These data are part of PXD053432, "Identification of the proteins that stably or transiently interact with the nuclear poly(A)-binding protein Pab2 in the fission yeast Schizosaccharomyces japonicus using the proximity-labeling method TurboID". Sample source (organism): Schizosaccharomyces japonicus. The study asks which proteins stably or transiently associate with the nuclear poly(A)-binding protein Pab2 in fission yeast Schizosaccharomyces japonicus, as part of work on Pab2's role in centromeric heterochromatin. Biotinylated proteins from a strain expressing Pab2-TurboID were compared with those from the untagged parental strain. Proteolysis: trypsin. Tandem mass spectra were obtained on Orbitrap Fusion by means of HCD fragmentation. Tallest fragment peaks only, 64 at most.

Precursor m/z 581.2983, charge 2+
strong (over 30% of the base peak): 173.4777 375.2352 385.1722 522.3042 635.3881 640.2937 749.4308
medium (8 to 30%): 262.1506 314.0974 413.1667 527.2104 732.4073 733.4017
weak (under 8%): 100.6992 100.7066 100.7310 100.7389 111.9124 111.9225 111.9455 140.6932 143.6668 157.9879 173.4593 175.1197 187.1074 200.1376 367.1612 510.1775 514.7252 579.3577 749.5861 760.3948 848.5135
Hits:
  (pyro)-QSDVNLFLSR (prob. 0.99)
Modifications: cyclisation to pyroglutamate on the N-terminus | Formula: C51H80N14O17 | Theoretical neutral mass: 1160.5826 Da | Matched intensity: 79% | Bonds covered: 7 of 9 | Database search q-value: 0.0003 | Protein match: Ribosomal protein L15 (rpl15a, B6K5E4) | Species: Schizosaccharomyces japonicus | Measured neutral mass: 1160.582 Da | Residues the ladder does not order: Q1-D3
Ion assignments: 749.4308: y6+; 522.3042: y4+; 640.2937: b6+; 635.3881: y5+; 375.2352: y3+; 385.1722: a4+; 413.1667: b4+; 732.4073: y6-NH3+; 262.1506: y2+; 527.2104: b5+; 314.0974: b3+; 175.1197: y1+